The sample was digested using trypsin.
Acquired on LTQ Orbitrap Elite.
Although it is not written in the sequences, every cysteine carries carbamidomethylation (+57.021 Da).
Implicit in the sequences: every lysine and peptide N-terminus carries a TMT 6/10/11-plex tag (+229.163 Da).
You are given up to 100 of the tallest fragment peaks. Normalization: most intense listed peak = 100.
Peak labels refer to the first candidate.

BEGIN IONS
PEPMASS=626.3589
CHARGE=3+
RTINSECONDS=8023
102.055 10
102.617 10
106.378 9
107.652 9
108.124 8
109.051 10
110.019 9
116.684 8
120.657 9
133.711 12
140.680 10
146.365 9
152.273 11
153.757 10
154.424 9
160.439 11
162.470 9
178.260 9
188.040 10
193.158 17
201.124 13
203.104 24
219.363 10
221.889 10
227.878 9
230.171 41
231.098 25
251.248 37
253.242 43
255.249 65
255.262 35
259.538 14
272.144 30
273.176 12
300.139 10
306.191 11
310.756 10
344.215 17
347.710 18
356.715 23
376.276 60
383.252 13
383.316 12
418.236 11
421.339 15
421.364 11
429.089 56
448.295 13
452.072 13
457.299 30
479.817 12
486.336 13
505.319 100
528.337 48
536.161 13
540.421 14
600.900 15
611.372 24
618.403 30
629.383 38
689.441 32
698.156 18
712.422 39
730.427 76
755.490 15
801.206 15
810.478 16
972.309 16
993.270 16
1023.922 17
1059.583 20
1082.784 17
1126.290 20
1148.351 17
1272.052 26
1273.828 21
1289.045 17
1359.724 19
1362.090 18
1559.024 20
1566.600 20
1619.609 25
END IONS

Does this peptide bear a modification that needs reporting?
No modifications to list.

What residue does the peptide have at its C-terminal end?
Lysine [K].

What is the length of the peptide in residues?
13 residues in total.

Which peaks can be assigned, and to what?
y1 at 376.276 | y2 at 505.319 | y3 at 618.403 | y4 at 689.441 | b1 at 344.215 | b2 at 457.299 | b3 at 528.337 | b4 at 629.383 | b5 at 730.427 | b8 at 1059.583 | b4-H2O at 611.372 | b5-H2O at 712.422 | E immonium at 102.055 | intact tag at 230.171

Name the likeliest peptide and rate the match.
NLATTVTEEALEK
Confidence: high, 99%
Alternative assignments: nothing close

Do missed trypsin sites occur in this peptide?
No, none.

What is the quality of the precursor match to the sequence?
Referenced to the computed m/z of 626.3592, the error is -0.5 ppm.